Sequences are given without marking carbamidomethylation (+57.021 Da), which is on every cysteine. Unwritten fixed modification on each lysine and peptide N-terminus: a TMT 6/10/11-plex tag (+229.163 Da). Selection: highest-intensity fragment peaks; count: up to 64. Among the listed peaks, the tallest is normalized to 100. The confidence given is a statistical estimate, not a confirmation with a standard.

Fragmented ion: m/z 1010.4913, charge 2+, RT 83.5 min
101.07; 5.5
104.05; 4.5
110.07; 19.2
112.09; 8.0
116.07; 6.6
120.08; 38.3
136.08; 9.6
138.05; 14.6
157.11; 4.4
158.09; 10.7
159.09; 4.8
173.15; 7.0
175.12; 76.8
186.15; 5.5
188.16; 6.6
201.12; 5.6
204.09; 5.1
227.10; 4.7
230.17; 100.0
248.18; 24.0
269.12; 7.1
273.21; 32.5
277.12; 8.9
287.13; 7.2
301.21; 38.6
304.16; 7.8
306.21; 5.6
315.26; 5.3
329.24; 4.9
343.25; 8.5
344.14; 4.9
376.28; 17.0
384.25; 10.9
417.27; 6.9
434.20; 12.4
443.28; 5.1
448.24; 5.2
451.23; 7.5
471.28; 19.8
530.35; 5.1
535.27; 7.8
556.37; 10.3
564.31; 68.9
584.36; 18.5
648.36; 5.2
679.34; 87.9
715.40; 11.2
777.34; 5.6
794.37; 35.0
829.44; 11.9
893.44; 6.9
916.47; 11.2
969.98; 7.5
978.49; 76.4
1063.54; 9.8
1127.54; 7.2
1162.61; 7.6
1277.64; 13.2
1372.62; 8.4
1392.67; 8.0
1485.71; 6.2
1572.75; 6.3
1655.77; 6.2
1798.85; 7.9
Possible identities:
1. AM[Oxidation]SIMNSFVN[Deamidated]DIFER (leaning)
2. AM[Oxidation]SIMNSFVN[Deamidated]DLFER (doubtful)
Precursor neutral mass: 2018.968 Da
Assigned peaks (first sequence):
* 104.05 = imm(M)
* 112.09 = imm(R-NH3)
* 120.08 = imm(F)
* 157.11 = y1-H2O
* 158.09 = y1-NH3
* 175.12 = y1
* 201.12 = int SI
* 230.17 = tag ion
* 273.21 = a1
* 277.12 = int FE
* 287.13 = y2-NH3
* 301.21 = b1
* 304.16 = y2
* 344.14 = int N[Deamidated]DI
* 384.25 = b2-CH4SO
* 434.20 = y3-NH3
* 448.24 = b2
* 451.23 = y3
* 471.28 = b3-CH4SO
* 535.27 = b3
* 564.31 = y4
* 584.36 = b4-CH4SO
* 648.36 = b4
* 679.34 = y5
* 715.40 = b5-CH4SO
* 777.34 = y6-NH3
* 794.37 = y6
* 829.44 = b6-CH4SO
* 893.44 = b6
* 916.47 = b7-CH4SO
* 978.49 = parent-CH4SO++
* 1063.54 = b8-CH4SO
* 1127.54 = b8
* 1162.61 = b9-CH4SO
* 1277.64 = b10-CH4SO
* 1372.62 = y11
* 1392.67 = b11-CH4SO
* 1485.71 = y12
* 1572.75 = y13
* 1655.77 = y14-CH4SO

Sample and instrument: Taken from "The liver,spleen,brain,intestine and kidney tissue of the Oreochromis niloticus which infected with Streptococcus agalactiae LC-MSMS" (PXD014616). The material is from Oreochromis niloticus niloticus. Conditions of this sample: fraction: 10. Digestion protease: trypsin. Instrument: Q Exactive; fragmentation: HCD.